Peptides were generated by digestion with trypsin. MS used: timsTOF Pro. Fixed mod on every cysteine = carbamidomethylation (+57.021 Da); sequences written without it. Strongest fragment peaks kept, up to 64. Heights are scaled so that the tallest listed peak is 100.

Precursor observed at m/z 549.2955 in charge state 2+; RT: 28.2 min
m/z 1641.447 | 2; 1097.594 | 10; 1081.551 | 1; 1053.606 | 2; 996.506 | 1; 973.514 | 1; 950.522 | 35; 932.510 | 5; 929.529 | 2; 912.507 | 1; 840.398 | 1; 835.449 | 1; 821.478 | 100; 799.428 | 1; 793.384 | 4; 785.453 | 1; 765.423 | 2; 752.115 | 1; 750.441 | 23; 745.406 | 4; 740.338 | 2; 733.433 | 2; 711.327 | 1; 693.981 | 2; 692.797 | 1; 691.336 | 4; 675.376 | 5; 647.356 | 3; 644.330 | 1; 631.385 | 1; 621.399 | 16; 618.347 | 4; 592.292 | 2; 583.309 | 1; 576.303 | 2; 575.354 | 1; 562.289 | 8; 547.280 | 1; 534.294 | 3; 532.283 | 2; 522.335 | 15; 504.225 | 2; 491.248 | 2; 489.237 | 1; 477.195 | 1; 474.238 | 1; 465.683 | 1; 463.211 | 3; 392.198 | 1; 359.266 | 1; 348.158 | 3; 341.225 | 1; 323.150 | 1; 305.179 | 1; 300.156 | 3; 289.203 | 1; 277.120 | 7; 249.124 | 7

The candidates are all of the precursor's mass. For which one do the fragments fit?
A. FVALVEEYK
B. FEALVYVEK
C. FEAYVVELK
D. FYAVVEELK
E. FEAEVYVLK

FEAEVYVLK, choice E. Matching b and y ions: 1 for A, 5 for B, 5 for C, 1 for D and 9 for E.

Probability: 99%
Fragment annotation:
- 359.266: y3
- 522.335: y4
- 621.399: y5
- 750.441: y6
- 821.478: y7
- 950.522: y8
- 277.120: b2
- 348.158: b3
- 477.195: b4
- 932.510: y8-H2O
- 249.124: a2
- 1097.594: prec
- 300.156: int(AEV)
- 491.248: int(EVYV)